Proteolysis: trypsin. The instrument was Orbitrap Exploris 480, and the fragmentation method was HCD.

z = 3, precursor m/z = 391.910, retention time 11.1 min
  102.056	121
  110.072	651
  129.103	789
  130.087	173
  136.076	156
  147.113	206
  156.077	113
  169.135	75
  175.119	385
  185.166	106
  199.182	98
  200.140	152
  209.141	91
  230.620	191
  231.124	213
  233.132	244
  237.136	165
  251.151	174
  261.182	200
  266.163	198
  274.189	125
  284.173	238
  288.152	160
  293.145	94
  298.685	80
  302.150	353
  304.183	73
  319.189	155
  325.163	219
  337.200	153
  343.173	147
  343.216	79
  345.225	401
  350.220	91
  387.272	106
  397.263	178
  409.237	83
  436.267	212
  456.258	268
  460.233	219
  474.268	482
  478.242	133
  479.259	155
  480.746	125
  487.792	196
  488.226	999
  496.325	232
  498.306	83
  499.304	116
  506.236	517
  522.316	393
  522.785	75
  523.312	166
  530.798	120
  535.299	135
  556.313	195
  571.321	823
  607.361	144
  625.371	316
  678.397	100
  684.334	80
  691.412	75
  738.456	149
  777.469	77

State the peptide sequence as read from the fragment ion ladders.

The precursor has m/z 391.910 and charge 3+, which gives a neutral mass of 1172.708 Da.

Here is the y series, read from the C-terminus and starting from water plus a proton (19.018):
y1 147.113: +128.095 = K
y2 284.173: +137.060 = H
y3 397.263: +113.090 = L/I
y4 496.325: +99.062 = V
y5 625.371: +129.046 = E
y6 738.456: +113.085 = L/I
Delta (MH+ - last y): 435.26 = an unresolved gap

Beginning at a proton (1.007), read the b ions from the N-terminus:
b2 200.140: +199.133 = tentatively A + K, order unknown
b3 337.200: +137.060 = H
b4 436.267: +99.067 = V
b6 678.397: +242.130 = tentatively E + L/I, or K + N, order unknown
b7 777.469: +99.072 = V
Delta mass, final b ion to full peptide (MH+ minus water): 378.24 = an unresolved gap

The steps fix [gap 199.133]HVLEVLHK, where a mass stands for residues that they leave open. L = Leu or Ile.

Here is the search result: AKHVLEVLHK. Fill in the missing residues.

- AK: calculated 199.132, observed 199.133
The peptide's calculated mass is 1172.703 Da.

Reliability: 0.99
Assignments:
147.113 → y1
284.173 → y2
397.263 → y3
496.325 → y4
625.371 → y5
738.456 → y6
487.792 → y8²⁺
200.140 → b2
337.200 → b3
436.267 → b4
678.397 → b6
777.469 → b7
129.103 → y1-H2O
130.087 → y1-NH3
266.163 → y2-H2O
607.361 → y5-H2O
304.183 → y5-H2O²⁺
319.189 → b3-H2O
350.220 → HVL internal
102.056 → immonium E
110.072 → immonium H